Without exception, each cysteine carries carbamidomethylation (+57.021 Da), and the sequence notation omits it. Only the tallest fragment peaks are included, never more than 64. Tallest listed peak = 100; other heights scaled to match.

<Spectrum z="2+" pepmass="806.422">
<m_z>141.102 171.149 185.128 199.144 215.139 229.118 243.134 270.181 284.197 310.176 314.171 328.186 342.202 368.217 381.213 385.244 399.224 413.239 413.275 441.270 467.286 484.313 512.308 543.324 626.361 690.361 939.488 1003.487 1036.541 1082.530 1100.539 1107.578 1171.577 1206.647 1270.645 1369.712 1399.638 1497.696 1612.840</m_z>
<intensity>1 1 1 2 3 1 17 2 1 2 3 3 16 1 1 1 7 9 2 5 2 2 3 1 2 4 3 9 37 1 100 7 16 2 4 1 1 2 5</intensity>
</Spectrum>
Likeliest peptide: IEVVAPPTDM[Oxidation]PLSAR
Assignment confidence: 99%
PTMs: oxidation on M10
Backbone bonds with an ion: 7 of 14
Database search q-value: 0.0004
Order taken from the database: I1-E2, P7-D9, P11-R15
Fragment annotation: y5+ (543.32) | y6+ (690.36) | y9+ (1003.49) | y10+ (1100.54) | y11+ (1171.58) | y12+ (1270.65) | y13+ (1369.71) | b2+ (243.13) | b3+ (342.20) | b4+ (441.27) | b5+ (512.31) | y6-CH4SO+ (626.36) | y9-CH4SO+ (939.49) | y10-CH4SO+ (1036.54) | y10-H2O+ (1082.53) | y11-CH4SO+ (1107.58) | y12-CH4SO+ (1206.65) | a2+ (215.14) | a4+ (413.28) | a5+ (484.31) | int(VV-CO) (171.15) | int(VV) (199.14) | int(EV) (229.12) | int(VVA) (270.18) | int(EVV-H2O) (310.18) | int(EVV) (328.19) | int(EVVA) (399.22)

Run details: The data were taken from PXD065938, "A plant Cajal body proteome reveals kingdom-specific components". The biological material was derived from Nicotiana benthamiana. The sample: material: leaf nuclear fractions and isolated Cajal bodies; extract: fluorescence-activated sorted nuclei and particles, crosslink reversed; method: label-free, Orbitrap Exploris 480, top20 HCD; pooled peak list. Proteolytic enzyme: trypsin. Fragment peaks have been charge-reduced to 1+ wherever their charge could be determined.